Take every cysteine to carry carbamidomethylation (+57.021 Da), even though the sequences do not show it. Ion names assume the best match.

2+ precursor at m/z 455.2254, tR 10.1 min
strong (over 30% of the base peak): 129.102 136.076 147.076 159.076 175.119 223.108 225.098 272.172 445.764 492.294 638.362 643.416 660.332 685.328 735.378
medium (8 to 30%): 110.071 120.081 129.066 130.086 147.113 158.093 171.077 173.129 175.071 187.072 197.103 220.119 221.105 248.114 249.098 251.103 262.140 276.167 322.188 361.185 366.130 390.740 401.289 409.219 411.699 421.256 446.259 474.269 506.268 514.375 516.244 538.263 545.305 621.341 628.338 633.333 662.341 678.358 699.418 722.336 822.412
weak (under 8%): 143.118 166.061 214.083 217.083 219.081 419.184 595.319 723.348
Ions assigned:
* 175.119 = y1 +R
* 322.188 = y2 +F
* 421.256 = y3 +V
* 492.294 = y4 +A
* 621.341 = y5 +E
* 678.358 = y6 +G
* 735.378 = y7 +G
* 822.412 = y8 +S
* 175.071 = b2 +SS
* 158.093 = y1-NH3
* 214.083 = b3-H2O
* 147.076 = a2
* 120.081 = Imm-F
Top candidate: SSGGEAVFR
Certainty: 0.99
Precursor mass error: +1.2 ppm
Measured neutral mass: 908.436 Da

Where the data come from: Species: Scophthalmus maximus. Digestion of the proteins employed trypsin. These are HCD spectra acquired on Q Exactive HF.